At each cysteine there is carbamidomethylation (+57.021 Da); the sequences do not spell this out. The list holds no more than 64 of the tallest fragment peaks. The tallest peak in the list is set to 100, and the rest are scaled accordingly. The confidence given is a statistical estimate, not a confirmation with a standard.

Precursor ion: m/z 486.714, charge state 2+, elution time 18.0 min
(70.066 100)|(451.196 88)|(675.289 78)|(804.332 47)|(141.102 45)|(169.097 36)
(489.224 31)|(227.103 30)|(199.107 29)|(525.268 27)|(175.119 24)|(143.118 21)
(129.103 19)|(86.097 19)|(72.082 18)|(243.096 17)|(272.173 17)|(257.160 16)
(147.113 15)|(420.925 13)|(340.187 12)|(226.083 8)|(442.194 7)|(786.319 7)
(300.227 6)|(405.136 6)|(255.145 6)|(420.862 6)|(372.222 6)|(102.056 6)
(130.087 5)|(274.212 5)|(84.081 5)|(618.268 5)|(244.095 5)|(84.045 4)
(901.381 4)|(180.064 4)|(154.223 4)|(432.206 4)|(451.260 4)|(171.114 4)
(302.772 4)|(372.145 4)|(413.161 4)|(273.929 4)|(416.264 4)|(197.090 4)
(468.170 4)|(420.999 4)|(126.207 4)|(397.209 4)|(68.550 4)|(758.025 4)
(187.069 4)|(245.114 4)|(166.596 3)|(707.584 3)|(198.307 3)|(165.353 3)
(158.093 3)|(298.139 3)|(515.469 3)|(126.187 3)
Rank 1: APEGEGCPR
Probability: 99%
Share of listed intensity explained: 66%
Peaks accounted for: 70.066 immonium P; 84.045 immonium E-H2O; 102.056 immonium E; 141.102 a2; 158.093 y1-NH3; 169.097 b2; 175.119 y1; 199.107 internal-PE-CO; 226.083 internal-GEG-H2O; 227.103 internal-PE; 244.095 internal-GEG; 245.114 y4++; 255.145 y2-NH3; 272.173 y2; 298.139 b3; 432.206 y3; 442.194 y8-H2O++; 451.196 y8++; 489.224 y4; 618.268 y5; 675.289 y6; 786.319 y7-H2O; 804.332 y7; 901.381 y8

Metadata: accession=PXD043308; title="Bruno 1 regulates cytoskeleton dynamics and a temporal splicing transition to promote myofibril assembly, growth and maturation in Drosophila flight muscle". The sample analysed here came from Drosophila melanogaster. Conditions of this sample: material: flight muscle. Protease: trypsin. Instrument: Q Exactive HF, HCD.